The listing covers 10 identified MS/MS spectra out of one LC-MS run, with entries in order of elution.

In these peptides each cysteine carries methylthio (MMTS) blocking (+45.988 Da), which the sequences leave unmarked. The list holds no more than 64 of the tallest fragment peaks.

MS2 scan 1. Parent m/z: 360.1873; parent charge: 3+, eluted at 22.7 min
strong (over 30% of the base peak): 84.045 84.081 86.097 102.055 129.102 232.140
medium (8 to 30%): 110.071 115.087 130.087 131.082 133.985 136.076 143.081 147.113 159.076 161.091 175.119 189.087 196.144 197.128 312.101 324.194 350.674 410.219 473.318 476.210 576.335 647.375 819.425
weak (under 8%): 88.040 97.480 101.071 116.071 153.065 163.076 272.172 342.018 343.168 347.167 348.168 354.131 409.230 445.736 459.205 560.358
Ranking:
1. TSAGDSSLGKR	confident, 98%
Bonds covered: 6 of 10; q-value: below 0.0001; From protein: Dipeptidyl aminopeptidase A (STE13, P33894)
Peak annotations: 84.081 [imm K-NH3], 86.097 [imm L/I], 88.040 [imm D], 161.091 [a2], 175.119 [y1], 189.087 [b2], 324.194 [y6 2+], 410.219 [y8 2+], 445.736 [y9 2+], 473.318 [y4], 560.358 [y5], 647.375 [y6], 819.425 [y8]

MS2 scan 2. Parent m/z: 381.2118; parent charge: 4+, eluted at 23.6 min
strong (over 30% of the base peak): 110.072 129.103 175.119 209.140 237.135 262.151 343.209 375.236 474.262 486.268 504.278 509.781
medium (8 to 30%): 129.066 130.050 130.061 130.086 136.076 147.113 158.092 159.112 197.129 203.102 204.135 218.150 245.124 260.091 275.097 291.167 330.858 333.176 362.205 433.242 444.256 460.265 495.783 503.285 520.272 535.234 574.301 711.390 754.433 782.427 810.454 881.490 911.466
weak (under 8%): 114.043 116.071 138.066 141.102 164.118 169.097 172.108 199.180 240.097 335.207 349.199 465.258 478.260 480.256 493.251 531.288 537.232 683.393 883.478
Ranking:
1. HVNKRPASGAEISR	fairly confident, 90%
Bonds covered: 6 of 13; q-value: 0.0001; From protein: Fimbrin (SAC6, P32599)
Peak annotations: 110.072 [imm H], 129.066 [internal-GA], 141.102 [internal-PA-CO], 158.092 [y1-NH3], 169.097 [internal-PA], 175.119 [y1], 209.140 [a2], 237.135 [b2], 245.124 [y2-NH3], 262.151 [y2], 375.236 [y3], 465.258 [b9-H2O 2+], 474.262 [b9 2+], 486.268 [y4-H2O], 504.278 [y4], 509.781 [b10 2+], 574.301 [b11 2+]

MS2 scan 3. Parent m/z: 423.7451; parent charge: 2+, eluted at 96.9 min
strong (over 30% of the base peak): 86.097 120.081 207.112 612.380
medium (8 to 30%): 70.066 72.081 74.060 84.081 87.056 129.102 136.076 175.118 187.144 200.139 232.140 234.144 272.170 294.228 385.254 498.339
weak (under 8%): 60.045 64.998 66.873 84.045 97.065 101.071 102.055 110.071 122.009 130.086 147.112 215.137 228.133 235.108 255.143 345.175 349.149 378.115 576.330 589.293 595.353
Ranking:
1. SFNILPR	confident, 99%
Bonds covered: 5 of 6; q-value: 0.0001; From protein: Sterol esterase TGL1 (TGL1, P34163)
Peak annotations: 60.045 [a1], 70.066 [imm P], 86.097 [imm L/I], 87.056 [imm N], 120.081 [imm F], 175.118 [y1], 200.139 [internal-NI-CO], 207.112 [a2], 228.133 [internal-NI], 235.108 [b2], 255.143 [y2-NH3], 272.170 [y2], 349.149 [b3], 385.254 [y3], 498.339 [y4], 595.353 [y5-NH3], 612.380 [y5]

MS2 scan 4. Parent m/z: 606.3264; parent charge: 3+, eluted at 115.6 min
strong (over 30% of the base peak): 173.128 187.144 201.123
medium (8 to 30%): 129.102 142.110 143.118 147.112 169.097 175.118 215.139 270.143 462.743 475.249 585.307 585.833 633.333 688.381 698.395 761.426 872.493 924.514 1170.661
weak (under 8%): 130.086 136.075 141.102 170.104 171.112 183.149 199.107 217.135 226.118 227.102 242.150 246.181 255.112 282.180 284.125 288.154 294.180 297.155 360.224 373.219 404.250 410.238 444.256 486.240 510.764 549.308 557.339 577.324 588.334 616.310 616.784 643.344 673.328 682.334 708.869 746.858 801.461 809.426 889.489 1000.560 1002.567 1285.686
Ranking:
1. SLSLMDPALQKPFNQK	confident, 99%
Bonds covered: 10 of 15; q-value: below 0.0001; From protein: SRP-independent targeting protein 1 (SND1, Q04007)
Peak annotations: 129.102 [y1-H2O], 130.086 [y1-NH3], 141.102 [internal-PA-CO], 147.112 [y1], 169.097 [internal-PA], 173.128 [a2], 201.123 [b2], 242.150 [internal-LQ], 270.143 [b3-H2O], 282.180 [internal-PAL], 284.125 [internal-DPA], 288.154 [b3], 410.238 [internal-PALQ], 577.324 [y10-NH3 2+], 585.833 [y10 2+], 616.310 [y5-NH3], 633.333 [y5], 643.344 [y11 2+], 708.869 [y12 2+], 761.426 [y6], 889.489 [y7], 1002.567 [y8], 1170.661 [y10], 1285.686 [y11]

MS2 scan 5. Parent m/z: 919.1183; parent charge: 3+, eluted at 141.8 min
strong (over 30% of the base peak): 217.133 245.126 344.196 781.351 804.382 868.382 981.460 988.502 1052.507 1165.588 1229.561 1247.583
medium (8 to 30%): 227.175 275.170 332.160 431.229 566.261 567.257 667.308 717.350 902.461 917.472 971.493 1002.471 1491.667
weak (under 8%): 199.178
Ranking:
1. LLSGSNSEDVSASPFVIALSNTGSM(+15.99)GAK	fairly confident, 90%
Bonds covered: 11 of 27; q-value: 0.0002; From protein: S-adenosylmethionine permease SAM3 (SAM3, Q08986)
Peak annotations: 199.178 [a2], 217.133 [internal-PF-CO], 227.175 [b2], 245.126 [internal-PF], 275.170 [y3], 332.160 [internal-SPF], 344.196 [internal-PFV], 431.229 [internal-SPFV], 566.261 [y6], 667.308 [y7], 717.350 [y8-CH4SO], 781.351 [y8], 804.382 [y9-CH4SO], 868.382 [y9], 917.472 [y10-CH4SO], 981.460 [y10], 988.502 [y11-CH4SO], 1002.471 [b10], 1052.507 [y11], 1165.588 [y12], 1229.561 [b13-H2O], 1247.583 [b13]

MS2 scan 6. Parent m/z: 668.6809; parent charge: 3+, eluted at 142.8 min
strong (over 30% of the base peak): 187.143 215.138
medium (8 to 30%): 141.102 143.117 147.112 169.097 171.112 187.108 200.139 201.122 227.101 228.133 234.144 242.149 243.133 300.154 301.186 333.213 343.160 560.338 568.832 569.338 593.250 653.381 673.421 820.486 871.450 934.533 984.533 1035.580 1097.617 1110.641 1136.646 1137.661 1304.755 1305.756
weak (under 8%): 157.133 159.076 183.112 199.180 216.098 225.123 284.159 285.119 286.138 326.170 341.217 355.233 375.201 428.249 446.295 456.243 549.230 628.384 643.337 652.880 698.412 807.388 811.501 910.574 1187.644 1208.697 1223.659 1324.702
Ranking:
1. TLSASGYTSTTNFLNLVSK	confident, 99%
Bonds covered: 12 of 18; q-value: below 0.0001; From protein: Aminopeptidase 2, mitochondrial (APE2, P32454)
Peak annotations: 147.112 [y1], 187.143 [a2], 215.138 [b2], 216.098 [internal-ASG], 234.144 [y2], 284.159 [b3-H2O], 333.213 [y3], 341.217 [internal-LNL], 375.201 [internal-NFL], 446.295 [y4], 560.338 [y5], 673.421 [y6], 820.486 [y7], 934.533 [y8], 1035.580 [y9], 1223.659 [y11], 1324.702 [y12]

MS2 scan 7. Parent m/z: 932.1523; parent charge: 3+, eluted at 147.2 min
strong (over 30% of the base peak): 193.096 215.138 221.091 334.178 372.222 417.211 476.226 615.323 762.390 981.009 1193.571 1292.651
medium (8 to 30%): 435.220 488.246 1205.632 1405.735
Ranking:
1. GYLTLASQPATNATLSSDKIFGWGPAK	fairly confident, 90%
Bonds covered: 10 of 26; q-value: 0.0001; From protein: Methylenetetrahydrofolate reductase 1 (MET12, P46151)
Peak annotations: 193.096 [a2], 215.138 [internal-LT], 221.091 [b2], 334.178 [b3], 372.222 [y4], 417.211 [b4-H2O], 435.220 [b4], 615.323 [y6], 762.390 [y7], 981.009 [y19 2+], 1205.632 [y11], 1292.651 [y12], 1405.735 [y13]

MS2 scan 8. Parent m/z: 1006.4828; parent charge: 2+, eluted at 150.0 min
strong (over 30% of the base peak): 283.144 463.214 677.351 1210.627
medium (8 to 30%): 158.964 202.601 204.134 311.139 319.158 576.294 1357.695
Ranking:
1. FYTNEFGTYLVTIGSDGK	fairly confident, 90%
Bonds covered: 8 of 17; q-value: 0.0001; From protein: Protein MAK11 (MAK11, P20484)
Peak annotations: 204.134 [y2], 283.144 [a2], 311.139 [b2], 319.158 [y3], 463.214 [y5], 576.294 [y6], 677.351 [y7], 1210.627 [y12], 1357.695 [y13]

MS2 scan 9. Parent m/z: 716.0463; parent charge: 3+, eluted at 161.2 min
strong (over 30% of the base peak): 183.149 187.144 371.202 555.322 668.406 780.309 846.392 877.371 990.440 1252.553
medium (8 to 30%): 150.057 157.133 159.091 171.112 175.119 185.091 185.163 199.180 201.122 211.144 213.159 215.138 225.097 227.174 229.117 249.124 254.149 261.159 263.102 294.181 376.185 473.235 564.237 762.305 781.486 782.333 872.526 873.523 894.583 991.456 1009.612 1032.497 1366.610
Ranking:
1. (-17.03)-QVSHESEPIFDLILAIHSK	confident, 99%
Bonds covered: 10 of 18; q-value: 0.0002; From protein: Probable dipeptidyl peptidase 3 (YOL057W, Q08225)
Peak annotations: 183.149 [internal-PI-CO], 199.180 [internal-LI-CO], 201.122 [internal-DL-CO], 211.144 [internal-PI], 225.097 [internal-SH], 227.174 [internal-LI], 229.117 [internal-DL], 261.159 [internal-IF], 263.102 [internal-FD], 371.202 [y3], 376.185 [internal-IFD], 473.235 [internal-PIFD], 555.322 [y5], 564.237 [b5], 668.406 [y6], 762.305 [b7-H2O], 780.309 [b7], 781.486 [y7], 877.371 [b8], 894.583 [y8], 990.440 [b9], 1009.612 [y9], 1252.553 [b11]

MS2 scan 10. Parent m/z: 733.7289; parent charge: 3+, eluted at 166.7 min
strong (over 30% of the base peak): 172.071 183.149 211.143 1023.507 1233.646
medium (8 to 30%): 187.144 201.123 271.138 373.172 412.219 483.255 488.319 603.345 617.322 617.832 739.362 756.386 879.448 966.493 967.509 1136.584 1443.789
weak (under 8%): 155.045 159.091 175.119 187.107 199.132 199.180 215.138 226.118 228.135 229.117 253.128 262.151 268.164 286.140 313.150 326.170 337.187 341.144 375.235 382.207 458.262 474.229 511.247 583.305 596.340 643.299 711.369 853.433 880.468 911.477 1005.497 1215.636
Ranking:
1. GNVSGIDIPLPIGSFEDLISR	confident, 99%
Bonds covered: 15 of 20; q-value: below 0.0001; From protein: ATP-dependent RNA helicase ROK1 (ROK1, P45818)
Peak annotations: 155.045 [b2-NH3], 172.071 [b2], 175.119 [y1], 183.149 [internal-IP-CO], 187.107 [internal-VS], 201.123 [internal-IS], 211.143 [internal-IP], 229.117 [internal-ID], 253.128 [b3-H2O], 262.151 [y2], 268.164 [internal-PIG], 271.138 [b3], 286.140 [internal-GID], 326.170 [internal-DIP], 341.144 [b4-NH3], 373.172 [internal-SGID], 375.235 [y3], 488.319 [y4], 511.247 [b6-NH3], 603.345 [y5], 617.322 [y11 2+], 643.299 [b7], 739.362 [b8-NH3], 756.386 [b8], 853.433 [b9], 879.448 [y7], 966.493 [y8], 1005.497 [y9-H2O], 1023.507 [y9], 1136.584 [y10], 1215.636 [y11-H2O], 1233.646 [y11], 1443.789 [y13]

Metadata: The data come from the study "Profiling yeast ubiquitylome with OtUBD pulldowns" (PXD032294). Organism of origin: Saccharomyces cerevisiae. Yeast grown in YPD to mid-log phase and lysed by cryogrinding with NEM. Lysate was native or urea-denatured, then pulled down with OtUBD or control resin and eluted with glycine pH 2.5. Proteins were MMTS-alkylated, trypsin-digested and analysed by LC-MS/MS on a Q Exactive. The proteins were cleaved with trypsin. Instrument | Q Exactive.